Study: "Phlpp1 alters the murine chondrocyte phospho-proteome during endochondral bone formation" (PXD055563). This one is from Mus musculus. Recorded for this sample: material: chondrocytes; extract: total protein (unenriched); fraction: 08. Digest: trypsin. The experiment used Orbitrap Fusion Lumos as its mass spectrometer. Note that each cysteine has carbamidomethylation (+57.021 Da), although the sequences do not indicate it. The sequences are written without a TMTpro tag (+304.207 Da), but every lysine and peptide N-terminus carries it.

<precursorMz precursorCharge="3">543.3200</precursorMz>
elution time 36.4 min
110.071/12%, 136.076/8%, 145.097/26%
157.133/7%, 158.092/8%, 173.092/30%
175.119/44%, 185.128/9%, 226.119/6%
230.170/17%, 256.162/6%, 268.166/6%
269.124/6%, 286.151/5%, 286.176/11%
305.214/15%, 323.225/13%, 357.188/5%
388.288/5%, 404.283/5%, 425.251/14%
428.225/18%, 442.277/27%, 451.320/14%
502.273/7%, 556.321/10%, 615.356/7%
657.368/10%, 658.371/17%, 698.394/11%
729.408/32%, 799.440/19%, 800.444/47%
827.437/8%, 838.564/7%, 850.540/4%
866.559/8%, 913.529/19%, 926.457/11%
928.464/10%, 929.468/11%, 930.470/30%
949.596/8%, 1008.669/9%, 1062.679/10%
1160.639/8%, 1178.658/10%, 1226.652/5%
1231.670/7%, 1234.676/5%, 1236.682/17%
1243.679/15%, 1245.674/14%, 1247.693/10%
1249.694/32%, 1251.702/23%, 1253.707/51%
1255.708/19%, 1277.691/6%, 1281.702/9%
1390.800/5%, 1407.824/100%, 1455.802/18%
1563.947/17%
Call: KEM(ox)IAQQR (prob. 90%)
Mods: oxidation on M3
Precursor error: +0.6 ppm
Share of listed intensity explained: 14%
Bond coverage: 4 of 7
From protein: Survival of motor neuron-related-splicing factor 30 (Smndc1, Q8BGT7)
Protein positions: 143-150
Taxon: Mus musculus
Observed mass: 1626.938 Da
Order not fixed by the main ion series: K1-E2, A5-Q7
Fragment ions: 175.119: y1, 502.273: y4, 615.356: y5, 866.559: b2, 158.092: y1-NH3, 286.151: y2-NH3, 698.394: y6-CH4SO, 827.437: y7-CH4SO, 949.596: b3-CH4SO, 1062.679: b4-CH4SO, 838.564: a2, 305.214: cleaved tag